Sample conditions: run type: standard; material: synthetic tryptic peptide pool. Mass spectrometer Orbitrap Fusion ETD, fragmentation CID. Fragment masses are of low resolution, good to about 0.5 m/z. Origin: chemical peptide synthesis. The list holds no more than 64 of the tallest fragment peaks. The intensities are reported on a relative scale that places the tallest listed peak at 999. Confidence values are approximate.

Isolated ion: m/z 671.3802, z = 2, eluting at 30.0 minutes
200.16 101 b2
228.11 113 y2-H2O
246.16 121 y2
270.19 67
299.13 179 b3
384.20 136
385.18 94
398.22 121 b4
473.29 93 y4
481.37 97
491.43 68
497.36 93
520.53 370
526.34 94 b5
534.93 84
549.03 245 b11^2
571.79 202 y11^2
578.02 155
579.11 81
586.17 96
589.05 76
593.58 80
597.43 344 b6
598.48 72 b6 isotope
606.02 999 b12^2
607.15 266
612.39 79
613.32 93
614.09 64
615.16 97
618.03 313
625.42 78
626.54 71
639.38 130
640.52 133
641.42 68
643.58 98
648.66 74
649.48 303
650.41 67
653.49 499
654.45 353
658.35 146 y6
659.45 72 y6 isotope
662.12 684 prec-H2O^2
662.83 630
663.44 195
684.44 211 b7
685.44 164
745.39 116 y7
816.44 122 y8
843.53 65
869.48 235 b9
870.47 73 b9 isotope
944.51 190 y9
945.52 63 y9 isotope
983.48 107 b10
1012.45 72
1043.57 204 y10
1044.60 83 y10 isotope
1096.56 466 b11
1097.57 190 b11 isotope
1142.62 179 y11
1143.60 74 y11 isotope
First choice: AQVVKASGQNLNL
Match probability: 0.99
PTMs: none; Molecular formula: C57H100N18O19; Matched intensity: 52%; Order not shown by the fragments: A1-Q2, G8-Q9